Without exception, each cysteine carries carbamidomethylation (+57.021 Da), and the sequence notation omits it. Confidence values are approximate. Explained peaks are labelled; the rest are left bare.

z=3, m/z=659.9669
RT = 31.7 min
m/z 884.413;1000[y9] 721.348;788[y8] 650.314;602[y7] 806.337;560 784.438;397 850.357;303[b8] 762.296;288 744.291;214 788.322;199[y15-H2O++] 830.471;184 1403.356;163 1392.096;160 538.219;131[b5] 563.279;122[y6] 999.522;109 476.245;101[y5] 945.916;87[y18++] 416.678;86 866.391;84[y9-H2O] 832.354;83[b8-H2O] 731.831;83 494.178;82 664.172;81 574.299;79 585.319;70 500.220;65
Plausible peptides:
1. SVTPEPTNPFYASSGQSGK + an aluminium ion in place of three protons (+23.958 Da) (site open) | 40%

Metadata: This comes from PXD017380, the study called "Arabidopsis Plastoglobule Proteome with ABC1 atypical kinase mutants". The sample under study is from Arabidopsis thaliana. The sample: strain: Col-0; time: 2.5 weeks growth; medium: soil, 16 hour photoperiod. Cleaved with trypsin. Instrument of acquisition: Q Exactive.